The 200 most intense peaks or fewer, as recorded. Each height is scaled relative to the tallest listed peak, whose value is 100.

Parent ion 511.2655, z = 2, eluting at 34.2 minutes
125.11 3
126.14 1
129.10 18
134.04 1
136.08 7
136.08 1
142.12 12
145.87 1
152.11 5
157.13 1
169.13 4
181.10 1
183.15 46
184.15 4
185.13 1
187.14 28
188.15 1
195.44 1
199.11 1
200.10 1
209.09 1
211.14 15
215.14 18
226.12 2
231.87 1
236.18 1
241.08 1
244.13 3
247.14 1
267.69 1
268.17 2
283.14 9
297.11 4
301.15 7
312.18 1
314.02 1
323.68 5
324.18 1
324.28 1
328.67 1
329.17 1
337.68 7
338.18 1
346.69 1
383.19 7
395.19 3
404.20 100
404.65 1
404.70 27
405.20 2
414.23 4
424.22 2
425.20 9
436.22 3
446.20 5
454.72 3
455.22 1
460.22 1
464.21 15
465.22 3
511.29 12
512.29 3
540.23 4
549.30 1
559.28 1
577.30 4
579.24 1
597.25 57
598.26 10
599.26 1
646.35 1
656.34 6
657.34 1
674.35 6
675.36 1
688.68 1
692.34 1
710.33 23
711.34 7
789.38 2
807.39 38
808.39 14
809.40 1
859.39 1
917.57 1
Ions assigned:
y1: 134.04
y2: 297.11
y3: 425.20
y4: 540.23
y5: 597.25
y6: 710.33
y7: 807.39
y7(2+): 404.20
y8(2+): 454.72
b2: 215.14
y5-18: 579.24
y7-18: 789.38
y7-18(2+): 395.19
a2: 187.14
int(TP-18): 181.10
int(PI-28): 183.15
int(TP): 199.11
int(PI): 211.14
int(DK): 244.13
int(PIG): 268.17
int(GDK): 301.15
int(PIGD): 383.19
int(IGDK): 414.23
int(GDKY): 464.21
int(PIGDK): 511.29
int(PIGDKY): 674.35
imm. Y: 136.08
int(PI-28) iso1: 184.15
a2 iso1: 188.15
y7(2+) iso1: 404.70
y7(2+) iso2: 405.20
y8(2+) iso1: 455.22
int(GDKY) iso1: 465.22
int(PIGDK) iso1: 512.29
y5 iso1: 598.26
y5 iso2: 599.26
int(PIGDKY) iso1: 675.36
y6 iso1: 711.34
y7 iso1: 808.39
y7 iso2: 809.40
Top hit: LTPIGDKYD
Estimated confidence: firm
PTMs: none
Intensity explained: 82%
Residues the ladder does not order: none

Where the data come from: Sample origin: Homo sapiens. Fragmentation method: HCD.